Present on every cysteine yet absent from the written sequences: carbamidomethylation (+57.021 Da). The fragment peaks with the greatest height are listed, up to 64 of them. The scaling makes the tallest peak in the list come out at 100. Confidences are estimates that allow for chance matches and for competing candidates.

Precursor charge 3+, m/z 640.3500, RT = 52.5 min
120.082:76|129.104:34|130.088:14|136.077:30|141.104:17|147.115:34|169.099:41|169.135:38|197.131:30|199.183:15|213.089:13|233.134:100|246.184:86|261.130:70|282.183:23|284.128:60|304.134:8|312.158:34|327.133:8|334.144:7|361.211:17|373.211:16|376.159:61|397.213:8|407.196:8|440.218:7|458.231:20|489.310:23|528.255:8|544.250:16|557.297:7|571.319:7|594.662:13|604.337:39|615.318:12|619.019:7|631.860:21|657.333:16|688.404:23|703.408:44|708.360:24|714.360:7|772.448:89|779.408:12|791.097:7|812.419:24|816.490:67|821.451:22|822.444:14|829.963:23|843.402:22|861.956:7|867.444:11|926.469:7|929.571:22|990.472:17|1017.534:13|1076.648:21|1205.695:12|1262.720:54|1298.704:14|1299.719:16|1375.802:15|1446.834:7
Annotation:
- 120.08: imm. F
- 129.10: y1-H2O
- 130.09: y1-NH3
- 141.10: PA-CO internal
- 147.12: y1
- 169.10: PA internal
- 197.13: b2-CH4SO
- 213.09: DP internal
- 233.13: a2
- 246.18: y2
- 261.13: b2
- 282.18: PAI internal
- 284.13: DPA internal
- 312.16: b3-CH4SO
- 334.14: GEF internal
- 361.21: y3
- 376.16: b3
- 397.21: LDPA internal
- 458.23: VDKD internal
- 489.31: y4
- 544.25: b5
- 604.34: y5
- 615.32: PAIGEF internal
- 619.02: p-CH4SO³⁺
- 631.86: y11²⁺
- 657.33: b6
- 688.40: y12²⁺
- 703.41: y6
- 714.36: b7
- 772.45: y14²⁺
- 779.41: b8-CH4SO
- 816.49: y7
- 821.45: y15-NH3²⁺
- 829.96: y15²⁺
- 843.40: b8
- 926.47: b9-CH4SO
- 929.57: y8
- 990.47: b9
- 1076.65: y9
- 1205.70: y10
- 1262.72: y11
- 1375.80: y12
- 1446.83: y13
Best hit: M(+15.99)LDPAIGEFILVDKDVK
P(correct): 0.99
Modifications: oxidation on M1 | Monoisotopic mass: 1918.0122 Da | Precursor mass error: +8.3 ppm | Bonds covered: 15 of 16 | Protein's organism: Homo sapiens

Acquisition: The sample under study is from Homo sapiens. The technique used to fragment the peptides was HCD.